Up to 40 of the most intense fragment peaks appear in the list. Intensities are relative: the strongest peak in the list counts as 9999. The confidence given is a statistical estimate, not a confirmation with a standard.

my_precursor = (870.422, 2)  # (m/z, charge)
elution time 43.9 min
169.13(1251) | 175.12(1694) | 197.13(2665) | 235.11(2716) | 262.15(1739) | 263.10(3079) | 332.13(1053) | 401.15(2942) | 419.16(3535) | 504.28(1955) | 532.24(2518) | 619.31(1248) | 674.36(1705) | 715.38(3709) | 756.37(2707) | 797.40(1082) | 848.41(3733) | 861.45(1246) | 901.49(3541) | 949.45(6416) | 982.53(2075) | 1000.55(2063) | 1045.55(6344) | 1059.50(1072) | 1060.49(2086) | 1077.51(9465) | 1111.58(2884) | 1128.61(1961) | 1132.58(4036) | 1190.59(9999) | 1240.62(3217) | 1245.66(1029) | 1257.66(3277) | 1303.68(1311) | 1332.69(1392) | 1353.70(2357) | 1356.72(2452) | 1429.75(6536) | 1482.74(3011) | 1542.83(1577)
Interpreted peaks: 175.12 = y1; 674.36 = y6; 848.41 = y7; 949.45 = y8; 1077.51 = y9; 1190.59 = y10; 1303.68 = y11; 263.10 = b2; 1059.50 = y9-H2O; 1060.49 = y9-NH3; 332.13 = b3-H2O; 419.16 = b4-H2O; 532.24 = b5-H2O; 235.11 = a2
Peptide matches: {"DFSSIIQTC[Propionamide]SGNIQR": "90%"}
Modified residues: propionamide on C9 | Formula: C72H118N22O26S | Calculated monoisotopic mass: 1738.8308 Da | Explained intensity: 42% | Cleavages seen: 8 of 14 | Taxon: Homo sapiens | Measured neutral mass: 1738.829 Da

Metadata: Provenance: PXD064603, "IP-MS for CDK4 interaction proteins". Material from Homo sapiens was analysed. Conditions of this sample: strain: HEK-293T; material: cells; genotype: Flag empty vector; treatment: anti-Flag immunoprecipitation; time: 48 h after transfection; extract: Flag M2-agarose pull-down, SDS-PAGE. Enzyme: trypsin. The measurements used Orbitrap Fusion Lumos as the mass spectrometer and HCD for fragmentation.